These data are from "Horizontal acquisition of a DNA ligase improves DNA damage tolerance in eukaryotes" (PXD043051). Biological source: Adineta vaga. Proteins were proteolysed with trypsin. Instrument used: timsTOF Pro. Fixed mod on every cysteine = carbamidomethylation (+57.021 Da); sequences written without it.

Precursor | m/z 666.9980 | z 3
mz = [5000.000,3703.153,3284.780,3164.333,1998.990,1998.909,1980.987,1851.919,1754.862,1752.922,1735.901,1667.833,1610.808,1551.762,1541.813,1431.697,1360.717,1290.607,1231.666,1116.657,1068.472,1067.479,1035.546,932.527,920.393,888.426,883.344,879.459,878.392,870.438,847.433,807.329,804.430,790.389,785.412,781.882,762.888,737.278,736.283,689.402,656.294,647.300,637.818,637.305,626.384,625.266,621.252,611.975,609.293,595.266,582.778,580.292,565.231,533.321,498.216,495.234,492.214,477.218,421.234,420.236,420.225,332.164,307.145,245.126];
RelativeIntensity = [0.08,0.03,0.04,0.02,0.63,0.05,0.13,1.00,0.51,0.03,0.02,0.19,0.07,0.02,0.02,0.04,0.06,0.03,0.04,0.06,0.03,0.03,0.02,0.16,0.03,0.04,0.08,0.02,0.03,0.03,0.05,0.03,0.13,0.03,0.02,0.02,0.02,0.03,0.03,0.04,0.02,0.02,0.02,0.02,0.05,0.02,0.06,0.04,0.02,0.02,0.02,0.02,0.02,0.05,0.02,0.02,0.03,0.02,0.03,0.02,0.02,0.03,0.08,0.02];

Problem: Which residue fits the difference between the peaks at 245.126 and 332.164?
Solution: Spacing 87.038 -> serine (S), residue mass 87.032.

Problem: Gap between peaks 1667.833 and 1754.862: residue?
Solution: The interval measures 87.029 and matches serine (S), residue mass 87.032.

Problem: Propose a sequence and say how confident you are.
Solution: FPSGSYEDALKDGVILCK
How sure: 99%

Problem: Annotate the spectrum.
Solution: y2 at 307.15 | y3 at 420.23 | y4 at 533.32 | y6 at 689.40 | y7 at 804.43 | y8 at 932.53 | y10 at 1116.66 | y11 at 1231.67 | y12 at 1360.72 | y14 at 1610.81 | y15 at 1667.83 | y16 at 1754.86 | y17 at 1851.92 | b2 at 245.13 | b3 at 332.16 | b8 at 883.34 | b10 at 1067.48 | b15^2 at 790.39 | b15-NH3^2 at 781.88 | p at 1998.99 | internal-PSGSYE at 621.25

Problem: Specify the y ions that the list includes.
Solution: y2, y3, y4, y6, y7, y8, y10, y11, y12, y14, y15, y16 and y17.

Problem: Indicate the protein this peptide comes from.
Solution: Calponin-homology (CH) domain-containing protein (EDS130_LOCUS12131, A0A814CUG7, Adineta ricciae), residues 42 to 59 (other genes whose proteins hold it: 8).

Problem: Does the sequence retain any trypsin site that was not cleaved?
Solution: Yes: after K11 (1 in all).